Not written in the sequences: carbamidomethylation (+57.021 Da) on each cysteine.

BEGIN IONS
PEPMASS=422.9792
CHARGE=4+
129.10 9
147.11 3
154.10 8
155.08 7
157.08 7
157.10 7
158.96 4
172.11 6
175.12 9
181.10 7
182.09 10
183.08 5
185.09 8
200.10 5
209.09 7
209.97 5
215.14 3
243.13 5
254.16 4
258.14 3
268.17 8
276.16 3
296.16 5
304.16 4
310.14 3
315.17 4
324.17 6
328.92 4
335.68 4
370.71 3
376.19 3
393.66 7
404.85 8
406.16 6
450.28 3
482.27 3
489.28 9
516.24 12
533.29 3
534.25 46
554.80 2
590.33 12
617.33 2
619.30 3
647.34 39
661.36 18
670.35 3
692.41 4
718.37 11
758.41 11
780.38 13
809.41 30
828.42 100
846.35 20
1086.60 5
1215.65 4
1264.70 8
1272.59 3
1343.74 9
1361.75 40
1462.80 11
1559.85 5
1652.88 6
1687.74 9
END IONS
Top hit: EPTPRPVIEHKEEK
Certainty: confident
PTMs: none | Calculated mass: 1687.8893 Da | Mass error: -1.0 ppm | Share of listed intensity explained: 18% | Cleavages seen: 9 of 13 | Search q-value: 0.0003 | Protein: Putative cytochrome b/b6 (petB, A0A2K5AP22) | Location: 465-478
Ion assignments: y11 at 1361.75; y12 at 1462.80; y1-H2O at 129.10; y11-H2O at 1343.74; y10 at 1264.70; b2-H2O at 209.09; y13 at 1559.85; y5^2+ at 335.68; y5 at 670.35; y4 at 533.29; y2-H2O at 258.14; b3-H2O at 310.14; y2 at 276.16; y1 at 147.11; y9^2+ at 554.80

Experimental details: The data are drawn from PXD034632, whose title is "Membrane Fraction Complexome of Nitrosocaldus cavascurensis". Organism of origin: Candidatus Nitrosocaldus cavascurensis. Conditions of this sample: material: cell membrane fraction; medium: freshwater medium with 1 mM ammonium chloride and 1 mM pyruvate; setting: bioreactor batch culture at 68 °C, pH 7.0; extract: n-dodecyl-beta-D-maltoside solubilized membrane proteins, blue-native PAGE gel bands. The protein sample was treated with trypsin for digestion. Data were collected on Q Exactive HF. Note that fragments of known charge are reported as if singly charged.